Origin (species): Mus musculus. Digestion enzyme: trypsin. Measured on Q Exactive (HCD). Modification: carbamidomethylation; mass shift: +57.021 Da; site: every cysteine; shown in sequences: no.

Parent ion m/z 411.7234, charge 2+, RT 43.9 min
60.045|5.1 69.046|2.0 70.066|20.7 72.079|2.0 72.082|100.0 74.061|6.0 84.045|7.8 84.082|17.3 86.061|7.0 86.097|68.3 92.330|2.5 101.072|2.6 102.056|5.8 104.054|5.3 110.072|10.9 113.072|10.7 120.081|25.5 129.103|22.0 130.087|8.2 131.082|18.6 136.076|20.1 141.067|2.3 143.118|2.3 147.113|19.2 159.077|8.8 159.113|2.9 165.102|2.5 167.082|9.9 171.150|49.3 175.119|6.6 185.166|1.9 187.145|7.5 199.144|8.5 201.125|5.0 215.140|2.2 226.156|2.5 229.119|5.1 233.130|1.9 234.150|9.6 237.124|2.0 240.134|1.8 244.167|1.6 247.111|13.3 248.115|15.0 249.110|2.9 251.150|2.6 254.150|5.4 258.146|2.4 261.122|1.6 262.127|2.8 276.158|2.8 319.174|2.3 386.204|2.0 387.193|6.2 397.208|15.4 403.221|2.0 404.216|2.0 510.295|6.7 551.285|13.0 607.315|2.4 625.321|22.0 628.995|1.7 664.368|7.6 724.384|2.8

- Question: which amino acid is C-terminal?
  Lysine (K)

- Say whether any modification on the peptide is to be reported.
  Nope.

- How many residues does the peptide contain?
  Peptide length = 7 residues.

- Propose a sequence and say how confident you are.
  GTLFQEK (99%)

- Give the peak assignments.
  74.061 -> T immonium, 84.045 -> E-H2O immonium, 84.082 -> K-NH3 immonium, 86.097 -> L/I immonium, 101.072 -> Q immonium, 102.056 -> E immonium, 120.081 -> F immonium, 129.103 -> y1-H2O, 130.087 -> y1-NH3, 131.082 -> a2, 141.067 -> b2-H2O, 147.113 -> y1, 159.077 -> b2, 244.167 -> a3, 254.150 -> b3-H2O, 258.146 -> y2-H2O, 276.158 -> y2, 386.204 -> y3-H2O, 387.193 -> y3-NH3, 404.216 -> y3, 551.285 -> y4, 664.368 -> y5